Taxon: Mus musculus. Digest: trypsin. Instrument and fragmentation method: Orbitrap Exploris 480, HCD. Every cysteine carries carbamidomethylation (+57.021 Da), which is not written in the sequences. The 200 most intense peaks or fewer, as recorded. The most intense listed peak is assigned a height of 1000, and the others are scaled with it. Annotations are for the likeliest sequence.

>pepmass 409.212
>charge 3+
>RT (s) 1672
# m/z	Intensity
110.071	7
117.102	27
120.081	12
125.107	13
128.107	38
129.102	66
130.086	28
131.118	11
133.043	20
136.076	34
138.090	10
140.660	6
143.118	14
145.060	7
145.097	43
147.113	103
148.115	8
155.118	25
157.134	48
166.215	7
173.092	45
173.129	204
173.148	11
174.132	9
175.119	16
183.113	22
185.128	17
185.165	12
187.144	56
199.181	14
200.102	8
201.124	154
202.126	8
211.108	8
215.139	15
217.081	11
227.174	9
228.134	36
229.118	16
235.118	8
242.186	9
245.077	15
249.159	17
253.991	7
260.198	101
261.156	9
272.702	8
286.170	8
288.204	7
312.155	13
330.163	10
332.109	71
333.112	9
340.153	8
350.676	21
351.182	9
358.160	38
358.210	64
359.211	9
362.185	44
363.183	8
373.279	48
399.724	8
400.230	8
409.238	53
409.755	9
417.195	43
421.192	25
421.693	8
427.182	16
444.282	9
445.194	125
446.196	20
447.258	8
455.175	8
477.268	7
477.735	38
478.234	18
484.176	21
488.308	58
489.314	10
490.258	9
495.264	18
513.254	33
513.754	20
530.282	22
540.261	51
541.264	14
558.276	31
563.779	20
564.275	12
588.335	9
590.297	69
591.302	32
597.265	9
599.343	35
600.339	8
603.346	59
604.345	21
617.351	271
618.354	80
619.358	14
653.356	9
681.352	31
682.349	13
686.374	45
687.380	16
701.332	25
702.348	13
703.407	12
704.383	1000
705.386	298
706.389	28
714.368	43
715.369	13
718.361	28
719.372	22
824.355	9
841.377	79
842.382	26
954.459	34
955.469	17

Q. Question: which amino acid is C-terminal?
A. Lysine, i.e. K.

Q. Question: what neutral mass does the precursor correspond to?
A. From (m/z − 1.00728) × 3 we get 1224.614 Da.

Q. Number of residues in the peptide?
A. 10 residues long.

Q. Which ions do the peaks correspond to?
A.
mz,ion
173.129,a2+
201.124,b2+
147.113,y1+
841.377,y6+
129.102,y1-H2O+
358.210,y3+
540.261,b9++
477.735,y7++
954.459,y7+
513.254,y8++
681.352,y5+
130.086,y1-NH3+
842.382,y6+ isotope
421.192,y6++
183.113,b2-H2O+
484.176,CWH internal
513.754,y8++ isotope
133.043,Imm-C(cam)
563.779,y9++
478.234,y7++ isotope
495.264,y4+
955.469,y7+ isotope
359.211,y3+ isotope
597.265,LCWH internal
261.156,y2+
174.132,a2+ isotope
824.355,y6-NH3+
148.115,y1+ isotope
421.693,y6++ isotope
202.126,b2+ isotope
110.071,Imm-H

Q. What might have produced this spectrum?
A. VTALCWHPNK
Confidence: 99%
Probably mixed in: LSEDIIK/2 at m/z 409.24, with y2+ 260.198, y3+ 373.279, b4+ 445.194, y4+ 488.308, b5+ 558.276, y5+ 617.351, y6+ 704.383